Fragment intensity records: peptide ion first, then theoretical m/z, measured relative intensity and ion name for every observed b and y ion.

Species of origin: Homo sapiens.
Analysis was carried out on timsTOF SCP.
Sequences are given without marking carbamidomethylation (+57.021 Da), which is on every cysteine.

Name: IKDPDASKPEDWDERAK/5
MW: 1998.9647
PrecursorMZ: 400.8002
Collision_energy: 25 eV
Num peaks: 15
285.150 45 b5 2+
357.213 70 b3
374.251 60 y3
402.704 80 y6 2+
503.294 53 y4
524.738 56 y8 2+
569.293 39 b5
573.265 100 y9 2+
618.321 23 y5
637.312 85 y10 2+
773.860 41 y13 2+
804.400 25 y6
919.427 41 y7
1048.469 42 y8
1145.522 31 y9

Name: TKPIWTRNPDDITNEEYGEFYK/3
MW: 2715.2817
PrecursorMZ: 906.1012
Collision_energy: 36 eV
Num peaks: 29
230.150 98 b2
310.176 54 y2
440.287 63 b4
457.245 70 y3
499.283 64 b8 2+
586.287 6 y4
605.322 50 b10 2+
626.366 43 b5
643.309 77 y5
662.836 96 b11 2+
719.378 93 b12 2+
727.414 50 b6
769.902 46 b13 2+
806.372 72 y6
826.923 54 b14 2+
860.373 25 y14 2+
891.444 86 b15 2+
935.415 35 y7
955.966 50 b16 2+
995.445 72 y16 2+
997.558 15 b8
1037.497 54 b17 2+
1045.969 82 y17 2+
1139.008 43 y18 2+
1178.500 44 y9
1195.550 100 y19 2+
1204.064 38 b20 2+
1244.077 90 y20 2+
1279.548 48 y10

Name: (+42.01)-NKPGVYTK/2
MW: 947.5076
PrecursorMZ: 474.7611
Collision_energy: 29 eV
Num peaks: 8
285.156 83 b2
411.224 100 y3
510.292 61 y4
538.298 72 b5
567.314 52 y5
664.366 98 y6
701.362 52 b6
802.409 53 b7

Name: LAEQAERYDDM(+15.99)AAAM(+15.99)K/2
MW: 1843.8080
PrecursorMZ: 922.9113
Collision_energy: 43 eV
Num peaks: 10
294.148 67 y2
314.171 10 b3
365.185 56 y3
436.222 72 y4
442.230 78 b4
642.309 73 b6
654.295 79 y6
769.322 100 y7
798.410 94 b7
1191.528 73 b10

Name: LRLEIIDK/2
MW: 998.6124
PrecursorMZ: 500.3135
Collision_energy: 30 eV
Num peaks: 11
262.140 31 y2
270.192 24 b2
375.224 71 y3
383.277 29 b3
488.308 29 y4
512.319 100 b4
617.350 23 y5
625.403 38 b5
730.435 26 y6
738.487 87 b6
853.514 33 b7

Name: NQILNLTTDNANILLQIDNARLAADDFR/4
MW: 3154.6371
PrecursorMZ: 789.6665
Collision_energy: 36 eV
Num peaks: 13
243.109 17 b2
322.187 28 y2
356.193 41 b3
469.277 33 b4
583.320 36 b5
688.849 27 y12 2+
696.404 10 b6
752.879 32 y13 2+
807.400 29 y7
809.421 37 y14 2+
865.963 100 y15 2+
922.505 35 y16 2+
979.526 30 y17 2+

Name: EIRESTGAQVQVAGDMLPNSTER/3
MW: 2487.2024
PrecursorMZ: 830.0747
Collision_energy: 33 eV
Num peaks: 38
304.162 32 y2
352.172 55 y6 2+
399.235 34 b3
405.209 37 y3
408.714 48 y7 2+
486.741 42 b9 2+
492.241 35 y4
528.278 36 b4
531.748 30 y9 2+
536.275 100 b10 2+
595.777 30 y11 2+
600.304 71 b11 2+
606.284 17 y5
615.310 26 b5
645.311 29 y12 2+
649.839 57 b12 2+
685.357 44 b13 2+
703.337 66 y6
709.341 17 y13 2+
713.868 3 b14 2+
716.357 29 b6
758.875 20 y14 2+
771.381 30 b15 2+
773.379 21 b7
816.421 39 y7
836.902 65 b16 2+
844.416 23 b8
893.444 38 b17 2+
947.461 29 y8
972.474 39 b9
1062.488 13 y9
1071.543 20 b10
1093.031 34 b21 2+
1119.510 30 y10
1190.547 33 y11
1199.601 19 b11
1289.615 17 y12
1417.674 21 y13

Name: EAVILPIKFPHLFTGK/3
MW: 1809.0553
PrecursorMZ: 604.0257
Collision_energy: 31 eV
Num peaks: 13
300.155 62 b3
305.182 71 y3
413.239 63 b4
452.250 74 y4
526.324 53 b5
537.808 100 y9 2+
565.334 83 y5
642.877 96 y11 2+
699.419 62 y12 2+
702.393 62 y6
755.961 96 y13 2+
805.495 47 y14 2+
946.515 43 y8

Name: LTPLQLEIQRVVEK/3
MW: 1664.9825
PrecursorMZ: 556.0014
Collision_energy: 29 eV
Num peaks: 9
276.155 51 y2
553.334 51 b5
621.364 75 y10 2+
630.393 34 y5
677.906 62 y11 2+
726.433 100 y12 2+
776.956 81 y13 2+
871.536 43 y7
1241.721 38 y10

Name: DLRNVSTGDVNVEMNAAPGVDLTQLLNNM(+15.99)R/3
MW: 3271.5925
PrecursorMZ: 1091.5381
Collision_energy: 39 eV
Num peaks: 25
322.154 33 y2
436.197 32 y3
452.737 38 y7 2+
550.240 23 y4
598.331 3 b5
663.324 19 y5
685.363 4 b6
743.888 58 y13 2+
776.408 21 y6
779.406 22 y14 2+
786.410 37 b7
814.925 28 y15 2+
822.886 16 b15 2+
858.404 40 b16 2+
893.923 100 b17 2+
904.467 26 y7
937.467 7 y17 2+
958.459 3 b9
1051.522 19 y19 2+
1057.527 18 b10
1078.008 24 b21 2+
1171.570 15 b11
1185.074 19 b23 2+
1270.639 13 b12
1486.768 37 y13

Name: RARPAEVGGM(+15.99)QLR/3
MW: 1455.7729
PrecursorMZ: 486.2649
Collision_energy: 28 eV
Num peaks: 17
288.203 49 y2
341.193 57 b6 2+
384.247 50 b3
390.727 86 b7 2+
416.262 25 y3
447.749 57 b9 2+
481.299 28 b4
521.267 64 b10 2+
537.274 70 y10 2+
552.336 39 b5
563.297 100 y4
585.296 66 b11 2+
620.318 51 y5
641.838 13 b12 2+
650.843 64 y12 2+
677.340 50 y6
776.408 59 y7

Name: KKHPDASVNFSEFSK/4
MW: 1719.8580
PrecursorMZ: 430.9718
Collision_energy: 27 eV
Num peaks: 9
381.213 60 y3
382.706 100 b7 2+
394.256 37 b3
510.256 66 y4
597.288 40 y5
744.356 87 y6
764.405 64 b7
858.399 36 y7
863.473 34 b8